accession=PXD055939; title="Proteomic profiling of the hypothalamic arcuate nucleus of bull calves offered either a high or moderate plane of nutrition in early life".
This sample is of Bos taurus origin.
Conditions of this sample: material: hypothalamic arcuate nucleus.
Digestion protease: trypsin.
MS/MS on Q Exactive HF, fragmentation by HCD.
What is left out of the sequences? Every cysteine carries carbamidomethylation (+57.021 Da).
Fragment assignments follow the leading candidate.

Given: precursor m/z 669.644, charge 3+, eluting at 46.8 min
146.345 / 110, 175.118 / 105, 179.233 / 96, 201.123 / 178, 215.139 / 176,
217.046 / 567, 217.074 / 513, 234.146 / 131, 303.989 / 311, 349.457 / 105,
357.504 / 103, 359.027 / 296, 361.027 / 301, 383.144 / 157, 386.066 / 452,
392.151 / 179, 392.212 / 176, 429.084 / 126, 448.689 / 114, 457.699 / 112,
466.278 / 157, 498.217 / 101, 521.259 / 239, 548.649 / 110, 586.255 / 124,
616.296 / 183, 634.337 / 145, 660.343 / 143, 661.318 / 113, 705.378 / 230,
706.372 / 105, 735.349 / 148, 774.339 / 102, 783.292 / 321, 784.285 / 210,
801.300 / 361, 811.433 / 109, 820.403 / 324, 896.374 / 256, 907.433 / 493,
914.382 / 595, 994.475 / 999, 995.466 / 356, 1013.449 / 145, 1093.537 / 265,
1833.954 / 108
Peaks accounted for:
201.123,int. SL
234.146,y2
392.151,b8-H2O^2
392.212,y4
448.689,b9-H2O^2
457.699,b9^2
498.217,b10-H2O^2
521.259,y5
634.337,y6
705.378,y7
783.292,b8-H2O
801.300,b8
820.403,y8
896.374,b9-H2O
907.433,y9
914.382,b9
994.475,y10
1013.449,b10
1093.537,y11
Matches:
1. GHSSEDTSLVSSDALESASK: 0.99
Mods: none
Formula: C80H131N23O37
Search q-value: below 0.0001
Protein's organism: Bos taurus
Stretches of unproven order: G1-S8, S17-A18, S19-K20